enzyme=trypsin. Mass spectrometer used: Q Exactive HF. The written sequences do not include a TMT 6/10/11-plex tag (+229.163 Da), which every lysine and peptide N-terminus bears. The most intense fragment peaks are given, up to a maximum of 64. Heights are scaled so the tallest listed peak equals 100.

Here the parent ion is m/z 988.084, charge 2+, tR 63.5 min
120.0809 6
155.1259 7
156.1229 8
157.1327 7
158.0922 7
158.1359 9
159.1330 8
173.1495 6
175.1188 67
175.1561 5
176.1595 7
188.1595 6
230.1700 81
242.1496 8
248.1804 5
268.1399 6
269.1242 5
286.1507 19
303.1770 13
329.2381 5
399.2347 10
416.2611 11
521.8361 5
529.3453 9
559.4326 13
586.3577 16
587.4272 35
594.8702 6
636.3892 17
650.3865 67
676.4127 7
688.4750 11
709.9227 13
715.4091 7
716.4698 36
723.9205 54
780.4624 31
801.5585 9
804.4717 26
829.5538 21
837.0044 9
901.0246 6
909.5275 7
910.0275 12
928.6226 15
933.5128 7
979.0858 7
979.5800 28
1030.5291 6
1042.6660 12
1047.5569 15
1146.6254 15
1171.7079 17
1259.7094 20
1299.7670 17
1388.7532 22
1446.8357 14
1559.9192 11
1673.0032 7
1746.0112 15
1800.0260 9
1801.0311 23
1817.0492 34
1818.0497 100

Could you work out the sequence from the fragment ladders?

In neutral form, the 2+ precursor at m/z 988.084 has a mass of 1974.153 Da.

The y-ion series, read from the C-terminus, with a start of 19.018 (water plus a proton):
y1 175.1188: +156.1010 = R
y2 303.1770: +128.0582 = Q
y3 416.2611: +113.0841 = L/I
y4 529.3453: +113.0842 = L/I
y5 676.4127: +147.0674 = F
y6 804.4717: +128.0590 = Q
y7 933.5128: +129.0411 = E
y8 1047.5569: +114.0441 = N
y9 1146.6254: +99.0685 = V
y10 1259.7094: +113.0840 = L/I
y11 1388.7532: +129.0438 = E
From the last y ion up to MH+: 586.41 = K(+229.16) with the terminal +229.16

b series (read from the N-terminus; start 1.007, a proton):
b1 587.4272: +586.4199 = K(+229.16) with the terminal +229.16
b2 716.4698: +129.0426 = E
b3 829.5538: +113.0840 = L/I
b4 928.6226: +99.0688 = V
b5 1042.6660: +114.0434 = N
b6 1171.7079: +129.0419 = E
b7 1299.7670: +128.0591 = Q
b8 1446.8357: +147.0687 = F
b9 1559.9192: +113.0835 = L/I
b10 1673.0032: +113.0840 = L/I
MH+ - H2O - last b ion: 284.15 = a mass that would fit F + H, or Q + R

Assigned peptide KEIVNEQFLLQR, theoretical mass 1974.167 Da. The mass differences alone cannot distinguish L from I.

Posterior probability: 99%
Peaks accounted for: 230.1700 intact tag, 175.1188 y1, 650.3865 b7++, 723.9205 b8++, 716.4698 b2, 587.4272 b1, 780.4624 b9++, 979.5800 precursor-NH3++, 804.4717 y6, 1388.7532 y11, 829.5538 b3, 1259.7094 y10, 286.1507 y2-NH3, 1299.7670 b7, 1171.7079 b6, 586.3577 b6++, 1047.5569 y8, 928.6226 b4, 1146.6254 y9, 1446.8357 b8, 559.4326 a1, 303.1770 y2, 1042.6660 b5, 688.4750 a2, 416.2611 y3, 1559.9192 b9, 399.2347 y3-NH3, 801.5585 a3, 529.3453 y4, 837.0044 b10++, 242.1496 int. LQ, 979.0858 precursor-H2O++, 715.4091 b8-NH3++, 933.5128 y7, 676.4127 y5, 1673.0032 b10, 158.0922 y1-NH3, 120.0809 F immonium, 1030.5291 y8-NH3